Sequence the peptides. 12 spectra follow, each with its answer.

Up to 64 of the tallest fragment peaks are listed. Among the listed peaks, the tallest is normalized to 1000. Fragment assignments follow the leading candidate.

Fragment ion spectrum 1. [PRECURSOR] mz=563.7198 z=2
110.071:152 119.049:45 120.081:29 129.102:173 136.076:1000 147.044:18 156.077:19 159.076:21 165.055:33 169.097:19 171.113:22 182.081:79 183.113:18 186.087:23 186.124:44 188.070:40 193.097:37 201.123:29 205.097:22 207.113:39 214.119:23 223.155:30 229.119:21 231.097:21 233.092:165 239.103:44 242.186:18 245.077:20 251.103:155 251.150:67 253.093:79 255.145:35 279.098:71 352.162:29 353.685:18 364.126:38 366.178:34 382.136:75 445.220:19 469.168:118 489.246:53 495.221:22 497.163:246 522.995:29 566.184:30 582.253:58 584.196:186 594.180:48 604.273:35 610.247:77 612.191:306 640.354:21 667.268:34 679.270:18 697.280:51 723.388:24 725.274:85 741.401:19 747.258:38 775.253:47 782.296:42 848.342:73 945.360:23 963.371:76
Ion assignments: H immonium 110.071; Y immonium 136.076; y1 182.081; y2 239.103; a2 251.103; b2 279.098; int. EDH-H2O 364.126; int. DHI 366.178; int. EDH 382.136; y4 489.246; int. EDHI 495.221; int. DEDH 497.163; y5 604.273; a6 747.258; b6 775.253; y7 848.342; b8 945.360; y8 963.371
Proposed peptide: YDDEDHIGY 0.99

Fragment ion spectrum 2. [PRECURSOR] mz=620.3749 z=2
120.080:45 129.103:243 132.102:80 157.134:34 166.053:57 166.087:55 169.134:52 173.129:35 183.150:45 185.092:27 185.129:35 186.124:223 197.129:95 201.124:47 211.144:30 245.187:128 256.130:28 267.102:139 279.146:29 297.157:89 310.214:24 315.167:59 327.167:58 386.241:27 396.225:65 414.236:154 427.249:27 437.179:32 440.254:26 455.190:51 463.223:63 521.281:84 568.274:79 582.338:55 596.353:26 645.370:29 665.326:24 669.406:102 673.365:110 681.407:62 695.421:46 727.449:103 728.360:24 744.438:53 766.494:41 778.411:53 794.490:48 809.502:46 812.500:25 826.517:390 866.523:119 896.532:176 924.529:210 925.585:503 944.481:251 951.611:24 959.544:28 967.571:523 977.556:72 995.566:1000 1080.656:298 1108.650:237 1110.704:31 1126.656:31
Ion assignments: y1 132.102; int. AL-CO 157.134; int. PS 185.092; int. AL 185.129; int. GK 186.124; y2 245.187; int. PSA 256.130; b3-H2O 297.157; b3 315.167; int. PSAA 327.167; a4 386.241; b4-H2O 396.225; b4 414.236; b8²⁺ 427.249; int. PSAAL 440.254; b6 669.406; y7 727.449; y8 826.517; a9 896.532; b9 924.529; y9 925.585; a10 967.571; b10-H2O 977.556; b10 995.566; a11 1080.656; b11 1108.650; y11 1110.704
Proposed peptide: [Acetyl]-SGKVVRPSAALL 0.95

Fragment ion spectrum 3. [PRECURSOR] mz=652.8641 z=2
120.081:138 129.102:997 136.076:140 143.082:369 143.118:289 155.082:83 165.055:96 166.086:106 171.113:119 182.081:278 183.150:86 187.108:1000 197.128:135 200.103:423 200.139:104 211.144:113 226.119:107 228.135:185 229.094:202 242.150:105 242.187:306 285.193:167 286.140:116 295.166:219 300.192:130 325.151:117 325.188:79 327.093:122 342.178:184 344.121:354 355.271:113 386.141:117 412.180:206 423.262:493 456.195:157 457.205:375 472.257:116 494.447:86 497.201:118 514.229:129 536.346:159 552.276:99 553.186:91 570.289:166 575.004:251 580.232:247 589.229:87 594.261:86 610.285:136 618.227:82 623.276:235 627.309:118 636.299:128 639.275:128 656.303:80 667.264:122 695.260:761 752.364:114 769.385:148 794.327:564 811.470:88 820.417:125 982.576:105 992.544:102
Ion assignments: Y immonium 136.076; b2 143.082; y1 182.081; b3 200.103; int. AGL 242.150; int. GLD 286.140; y2 295.166; int. NNI 342.178; int. DNN 344.121; int. IIK 355.271; y3 423.262; int. LDNN 457.205; y4 536.346; b7-NH3 639.275; b7 656.303; b8-NH3 752.364; b8 769.385; y8 992.544
Proposed peptide: AAGLDNNIIKLY 0.99

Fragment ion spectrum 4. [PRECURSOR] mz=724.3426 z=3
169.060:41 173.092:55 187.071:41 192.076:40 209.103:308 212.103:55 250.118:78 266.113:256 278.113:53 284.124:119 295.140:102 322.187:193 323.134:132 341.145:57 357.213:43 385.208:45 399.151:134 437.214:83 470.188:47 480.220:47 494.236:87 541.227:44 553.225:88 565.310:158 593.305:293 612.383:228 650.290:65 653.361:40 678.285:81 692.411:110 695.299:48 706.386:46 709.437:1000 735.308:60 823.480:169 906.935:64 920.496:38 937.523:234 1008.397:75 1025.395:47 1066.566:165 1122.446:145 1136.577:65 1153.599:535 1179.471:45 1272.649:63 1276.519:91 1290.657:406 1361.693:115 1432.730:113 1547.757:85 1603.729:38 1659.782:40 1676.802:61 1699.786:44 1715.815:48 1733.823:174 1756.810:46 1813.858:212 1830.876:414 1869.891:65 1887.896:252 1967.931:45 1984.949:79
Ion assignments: b2-H2O 169.060; b2 187.071; int. AH 209.103; int. NP 212.103; b3-H2O 266.113; b3 284.124; b4-H2O 323.134; b4 341.145; int. PGED 399.151; int. PGEDA 470.188; int. PGEDAA 541.227; int. PGPGED 553.225; y5 612.383; y6-NH3 692.411; y6 709.437; y7 823.480; y17-H2O²⁺ 906.935; y8-NH3 920.496; y8 937.523; y9 1066.566; y10-NH3 1136.577; y10 1153.599; y11-H2O 1272.649; y11 1290.657; y12 1361.693; y13 1432.730; y14 1547.757; y15-NH3 1659.782; y15 1676.802; y16-H2O 1715.815; y16 1733.823; y17-NH3 1813.858; y17 1830.876; y18-H2O 1869.891; y18 1887.896; y19-NH3 1967.931; y19 1984.949
Proposed peptide: EGPGPGEDAAHSENNPPRNLL 0.99

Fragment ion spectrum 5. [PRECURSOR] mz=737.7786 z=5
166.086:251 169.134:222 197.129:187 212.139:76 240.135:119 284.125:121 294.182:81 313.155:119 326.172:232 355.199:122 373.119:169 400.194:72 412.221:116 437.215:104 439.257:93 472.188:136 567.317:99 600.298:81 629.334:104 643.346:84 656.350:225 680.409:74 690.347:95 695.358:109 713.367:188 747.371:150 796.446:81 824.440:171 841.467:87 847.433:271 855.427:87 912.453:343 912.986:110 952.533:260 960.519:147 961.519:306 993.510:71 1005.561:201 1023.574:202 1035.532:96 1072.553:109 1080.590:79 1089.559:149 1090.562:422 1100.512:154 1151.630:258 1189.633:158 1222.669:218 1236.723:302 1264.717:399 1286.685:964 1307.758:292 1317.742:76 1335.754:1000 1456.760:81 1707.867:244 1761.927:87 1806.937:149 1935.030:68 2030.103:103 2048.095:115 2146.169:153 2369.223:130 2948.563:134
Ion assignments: y1 166.086; int. APA 240.135; int. GPE 284.125; y2 313.155; int. PEK 355.199; int. PC[Carbamidomethyl]D 373.119; b3 400.194; int. GPEK 412.221; int. PPQN 437.215; int. PC[Carbamidomethyl]DV 472.188; b12-H2O²⁺ 567.317; y5 629.334; b6 656.350; int. PEKTSF 690.347; int. PC[Carbamidomethyl]DVKL 713.367; a8 796.446; b8 824.440; y7 855.427; y8 912.453; b9 952.533; b10-H2O 1005.561; b10 1023.574; b11 1080.590; y10 1100.512; b12 1151.630; a13 1236.723; b13 1264.717; a14 1307.758; b14-H2O 1317.742; b14 1335.754; b17 1707.867; b18 1806.937; b19 1935.030; b20-H2O 2030.103; b20 2048.095
Proposed peptide: ENRKGAPAKAGAIAPC[Carbamidomethyl]DVKLPPQNTGMGPEKTSFF 0.99

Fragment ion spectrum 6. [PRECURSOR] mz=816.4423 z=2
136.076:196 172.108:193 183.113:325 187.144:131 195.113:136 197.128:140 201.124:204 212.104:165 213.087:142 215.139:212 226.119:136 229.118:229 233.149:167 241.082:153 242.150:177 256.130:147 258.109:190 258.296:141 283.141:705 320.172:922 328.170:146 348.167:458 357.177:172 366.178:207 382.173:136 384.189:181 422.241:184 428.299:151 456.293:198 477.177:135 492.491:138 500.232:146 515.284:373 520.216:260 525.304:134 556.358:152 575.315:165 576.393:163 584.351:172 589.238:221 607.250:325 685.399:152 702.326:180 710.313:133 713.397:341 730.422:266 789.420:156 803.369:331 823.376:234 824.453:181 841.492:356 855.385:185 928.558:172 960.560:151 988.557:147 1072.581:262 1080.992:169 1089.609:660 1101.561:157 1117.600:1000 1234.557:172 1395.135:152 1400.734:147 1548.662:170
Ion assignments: y2-H2O 215.139; y2 233.149; int. PGQ 283.141; int. PGQT 384.189; a4 428.299; b4 456.293; y5 515.284; a5 556.358; b5 584.351; a6 685.399; b6 713.397; b7 841.492; a8 960.560; b8 988.557; a9 1089.609; b9 1117.600
Proposed peptide: RSVLQEKFEPGQTL 0.99

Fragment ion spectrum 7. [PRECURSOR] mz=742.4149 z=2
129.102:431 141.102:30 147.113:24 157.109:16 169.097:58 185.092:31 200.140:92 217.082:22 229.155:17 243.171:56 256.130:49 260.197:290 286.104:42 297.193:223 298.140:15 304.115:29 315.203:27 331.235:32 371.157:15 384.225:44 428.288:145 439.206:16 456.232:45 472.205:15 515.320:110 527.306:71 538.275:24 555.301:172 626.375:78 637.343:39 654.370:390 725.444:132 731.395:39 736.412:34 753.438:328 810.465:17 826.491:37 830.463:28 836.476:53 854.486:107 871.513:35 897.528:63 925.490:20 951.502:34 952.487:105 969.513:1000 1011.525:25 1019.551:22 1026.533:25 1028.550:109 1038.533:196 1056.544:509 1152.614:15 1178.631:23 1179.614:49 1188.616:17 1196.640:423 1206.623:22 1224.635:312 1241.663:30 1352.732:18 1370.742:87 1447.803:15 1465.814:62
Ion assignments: int. PA-CO 141.102; int. PA 169.097; int. SP 185.092; int. AK 200.140; int. TD 217.082; y2-NH3 243.171; int. SPA 256.130; y2 260.197; int. TDS-H2O 286.104; int. PAK 297.193; int. TDS 304.115; y3 331.235; int. DSPA 371.157; int. ANVV 384.225; y4 428.288; b4-NH3 439.206; b4 456.232; y5 515.320; a5 527.306; b5-NH3 538.275; b5 555.301; a6 626.375; b6-NH3 637.343; b6 654.370; a7 725.444; y7 731.395; b7-NH3 736.412; b7 753.438; a8 826.491; y8 830.463; b8-H2O 836.476; b8 854.486; b9-H2O 951.502; b9-NH3 952.487; b9 969.513; a10 1028.550; b10-H2O 1038.533; b10 1056.544; a12 1196.640; b12-H2O 1206.623; b12 1224.635; b13 1352.732
Proposed peptide: RNANVVVTDSPAKL 0.99

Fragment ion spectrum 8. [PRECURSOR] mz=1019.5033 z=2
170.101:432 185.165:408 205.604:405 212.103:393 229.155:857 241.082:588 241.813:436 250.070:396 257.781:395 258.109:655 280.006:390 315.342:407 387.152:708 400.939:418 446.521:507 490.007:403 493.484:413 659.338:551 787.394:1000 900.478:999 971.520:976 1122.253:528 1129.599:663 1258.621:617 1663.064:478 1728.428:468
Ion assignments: int. EEQ 387.152; b6 659.338; b7 787.394; b8 900.478; b9 971.520; b11 1129.599; b12 1258.621
Proposed peptide: KVNTSEQIAGTEEEQVIY 0.90

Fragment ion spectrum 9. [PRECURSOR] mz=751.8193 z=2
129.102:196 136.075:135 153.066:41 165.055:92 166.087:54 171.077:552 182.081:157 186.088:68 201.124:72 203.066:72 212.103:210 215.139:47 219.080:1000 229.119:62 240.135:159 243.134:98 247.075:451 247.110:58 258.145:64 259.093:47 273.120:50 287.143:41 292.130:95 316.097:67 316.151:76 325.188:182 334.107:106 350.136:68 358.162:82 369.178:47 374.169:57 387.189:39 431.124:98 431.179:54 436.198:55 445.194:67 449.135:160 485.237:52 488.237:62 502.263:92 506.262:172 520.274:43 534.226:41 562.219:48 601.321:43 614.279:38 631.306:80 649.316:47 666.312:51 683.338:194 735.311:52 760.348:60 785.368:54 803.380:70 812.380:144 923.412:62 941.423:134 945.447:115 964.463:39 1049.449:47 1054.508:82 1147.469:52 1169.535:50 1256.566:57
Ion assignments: Y immonium 136.075; y1 182.081; int. GQ 186.088; int. DL-CO 201.124; int. SD 203.066; int. LE-CO 215.139; a2 219.080; int. DL 229.119; int. EK-H2O 240.135; int. LE 243.134; b2 247.075; int. EK 258.145; int. EE 259.093; int. SGQ 273.120; y2-H2O 292.130; b3-H2O 316.097; int. SDL 316.151; b3 334.107; y3-NH3 350.136; int. DLE 358.162; int. EEK-H2O 369.178; int. TSGQ 374.169; int. EEK 387.189; b4-H2O 431.124; int. SDLE 445.194; b4 449.135; int. EEKT 488.237; a5 534.226; b5 562.219; y6-NH3 666.312; y6 683.338; y7 812.380; y8-H2O 923.412; y8 941.423; b9 1049.449; y9 1054.508; y10 1169.535; y11 1256.566
Proposed peptide: DMSDLEEKTSGQY 0.99

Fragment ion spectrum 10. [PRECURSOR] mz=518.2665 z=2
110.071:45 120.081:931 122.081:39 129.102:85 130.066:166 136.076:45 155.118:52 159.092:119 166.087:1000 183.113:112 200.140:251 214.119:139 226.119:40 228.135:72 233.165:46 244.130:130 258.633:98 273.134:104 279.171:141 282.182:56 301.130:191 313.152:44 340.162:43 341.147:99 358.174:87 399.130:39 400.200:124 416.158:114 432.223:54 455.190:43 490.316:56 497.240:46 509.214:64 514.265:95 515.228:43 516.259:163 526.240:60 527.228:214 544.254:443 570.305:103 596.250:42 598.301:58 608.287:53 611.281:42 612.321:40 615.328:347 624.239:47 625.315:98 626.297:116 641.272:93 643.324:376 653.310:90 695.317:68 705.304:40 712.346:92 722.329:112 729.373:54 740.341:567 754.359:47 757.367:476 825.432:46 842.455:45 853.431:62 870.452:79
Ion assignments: F immonium 120.081; W immonium 159.092; y1 166.087; int. NI-CO 200.140; int. VN 214.119; b2-H2O 226.119; int. NI 228.135; b2 244.130; int. NW-CO 273.134; y2 279.171; int. NW 301.130; b3-H2O 340.162; b3-NH3 341.147; b3 358.174; int. NWV 400.200; int. DNW 416.158; int. DNWV 515.228; a4 516.259; b4-H2O 526.240; b4-NH3 527.228; b4 544.254; a5 615.328; b5-H2O 625.315; b5-NH3 626.297; b5 643.324; a6 729.373; b6-NH3 740.341; b6 757.367; a7 842.455; b7-NH3 853.431; b7 870.452
Proposed peptide: KDNWVNIF 0.99

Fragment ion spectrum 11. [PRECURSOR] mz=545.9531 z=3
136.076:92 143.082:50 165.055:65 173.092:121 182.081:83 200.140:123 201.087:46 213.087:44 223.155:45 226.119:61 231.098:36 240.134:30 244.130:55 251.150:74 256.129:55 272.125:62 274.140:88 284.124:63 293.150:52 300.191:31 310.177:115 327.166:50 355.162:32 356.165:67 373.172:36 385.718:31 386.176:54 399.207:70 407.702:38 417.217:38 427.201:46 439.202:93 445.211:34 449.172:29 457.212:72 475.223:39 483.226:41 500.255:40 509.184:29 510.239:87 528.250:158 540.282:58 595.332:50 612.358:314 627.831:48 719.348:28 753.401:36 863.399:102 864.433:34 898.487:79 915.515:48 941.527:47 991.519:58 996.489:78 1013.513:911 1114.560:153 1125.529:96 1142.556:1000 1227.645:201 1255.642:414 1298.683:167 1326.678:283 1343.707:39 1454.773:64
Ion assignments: Y immonium 136.076; y1 182.081; int. AK 200.140; y2-NH3 293.150; y2 310.177; b7²⁺ 385.718; precursor-NH3³⁺ 540.282; b5-NH3 595.332; b5 612.358; b7-NH3 753.401; b8 898.487; b9-NH3 996.489; b9 1013.513; a10 1114.560; b10-NH3 1125.529; b10 1142.556; a11 1227.645; b11 1255.642; a12 1298.683; b12 1326.678; b13 1454.773
Proposed peptide: RRALDSAQDELAKY 0.99

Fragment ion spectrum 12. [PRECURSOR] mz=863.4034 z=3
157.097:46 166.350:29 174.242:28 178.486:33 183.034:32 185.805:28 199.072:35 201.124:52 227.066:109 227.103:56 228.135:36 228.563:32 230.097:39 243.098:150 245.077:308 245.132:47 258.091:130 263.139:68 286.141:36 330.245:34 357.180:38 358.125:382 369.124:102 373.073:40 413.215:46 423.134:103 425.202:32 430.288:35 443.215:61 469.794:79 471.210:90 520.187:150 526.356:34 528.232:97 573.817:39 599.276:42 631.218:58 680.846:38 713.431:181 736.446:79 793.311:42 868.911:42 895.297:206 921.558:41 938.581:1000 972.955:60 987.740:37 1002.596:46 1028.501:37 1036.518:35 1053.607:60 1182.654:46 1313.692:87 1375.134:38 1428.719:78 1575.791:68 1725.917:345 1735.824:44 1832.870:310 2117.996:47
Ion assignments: int. GV 157.097; int. ED-H2O 227.066; int. EP 227.103; int. PC[Carbamidomethyl]-CO 230.097; b2 243.098; int. ED 245.077; int. PC[Carbamidomethyl] 258.091; int. DIG 286.141; b3 358.125; int. C[Carbamidomethyl]FD 423.134; a4 443.215; y8²⁺ 469.794; b4 471.210; int. PC[Carbamidomethyl]FD 520.187; b5 528.232; y6 713.431; int. PKPRKE 736.446; y8-NH3 921.558; y8 938.581; y16-NH3²⁺ 972.955; y9 1053.607; y10 1182.654; y11 1313.692; y12 1428.719; y13 1575.791; y14 1735.824; y15 1832.870; y18 2117.996
Proposed peptide: [Acetyl]-AEDIGVEPC[Carbamidomethyl]FDMEDPKPRKEAL 0.99

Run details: Species: Caenorhabditis elegans. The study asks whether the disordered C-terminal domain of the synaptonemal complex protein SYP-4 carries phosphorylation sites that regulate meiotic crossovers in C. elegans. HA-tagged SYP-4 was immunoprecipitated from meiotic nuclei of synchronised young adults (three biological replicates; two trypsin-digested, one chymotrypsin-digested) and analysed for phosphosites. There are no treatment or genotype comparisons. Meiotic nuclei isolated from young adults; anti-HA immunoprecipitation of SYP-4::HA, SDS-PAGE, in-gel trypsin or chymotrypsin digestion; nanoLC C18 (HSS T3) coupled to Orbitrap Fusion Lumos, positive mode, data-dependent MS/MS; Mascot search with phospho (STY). The protease here was chymotrypsin.